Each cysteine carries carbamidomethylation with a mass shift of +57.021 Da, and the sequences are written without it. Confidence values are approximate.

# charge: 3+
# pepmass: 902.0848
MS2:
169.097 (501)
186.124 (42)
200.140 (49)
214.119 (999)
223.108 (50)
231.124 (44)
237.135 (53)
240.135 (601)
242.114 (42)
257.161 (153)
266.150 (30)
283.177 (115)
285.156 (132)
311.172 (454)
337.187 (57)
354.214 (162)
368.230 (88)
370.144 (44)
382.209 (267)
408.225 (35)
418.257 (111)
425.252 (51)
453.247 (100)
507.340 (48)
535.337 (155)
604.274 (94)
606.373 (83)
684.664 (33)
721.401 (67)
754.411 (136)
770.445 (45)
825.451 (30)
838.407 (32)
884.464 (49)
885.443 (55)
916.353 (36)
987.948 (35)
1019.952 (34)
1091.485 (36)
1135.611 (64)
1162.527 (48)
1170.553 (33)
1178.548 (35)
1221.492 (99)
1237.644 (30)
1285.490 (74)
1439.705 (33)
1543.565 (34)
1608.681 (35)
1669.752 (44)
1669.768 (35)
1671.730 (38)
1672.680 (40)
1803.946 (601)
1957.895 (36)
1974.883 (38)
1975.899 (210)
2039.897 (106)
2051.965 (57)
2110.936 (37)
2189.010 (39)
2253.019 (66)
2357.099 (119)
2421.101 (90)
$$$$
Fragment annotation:
  186.124 a3
  214.119 b3
  223.108 y2
  240.135 AAP internal
  257.161 a4
  285.156 b4
  311.172 AAAP internal
  354.214 a5
  368.230 PAAK internal
  370.144 y3
  382.209 b5
  425.252 a6
  453.247 b6
  987.948 y18-CH4SO++
  1019.952 y18++
  1221.492 y11-CH4SO
  1285.490 y11
  1543.565 y13
Candidate sequences:
  AAAAPAAAAPAAKKEEPKEESDDDM(ox)GF	90%
Modifications: oxidation on M25
Elemental formula: C114H178N30O44S
Calculated mass: 2703.2334 Da
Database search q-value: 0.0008
Protein match: Large ribosomal subunit protein uL10 (rplp-0, Q93572)
Species: Caenorhabditis elegans
Peptide ends: one end was not made by the enzyme

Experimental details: Sample species: Caenorhabditis elegans. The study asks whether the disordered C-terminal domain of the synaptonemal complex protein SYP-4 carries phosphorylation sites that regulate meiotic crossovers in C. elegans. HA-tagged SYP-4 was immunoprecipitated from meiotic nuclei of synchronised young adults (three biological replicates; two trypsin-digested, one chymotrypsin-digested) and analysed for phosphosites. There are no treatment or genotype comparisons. Sample details: strain: syp-4::ha(ie29); gfp::cosa-1(meIs8); genotype: HA-tagged SYP-4, GFP-tagged COSA-1; material: meiotic nuclei from germline; time: young adult (48 hours after L1); medium: peptone-enriched nematode growth medium with E. coli OP50; treatment: bait: anti-HA antibody (SYP-4::HA); extract: anti-HA immunoprecipitation, in-gel digestion. The protein sample was treated with chymotrypsin for digestion.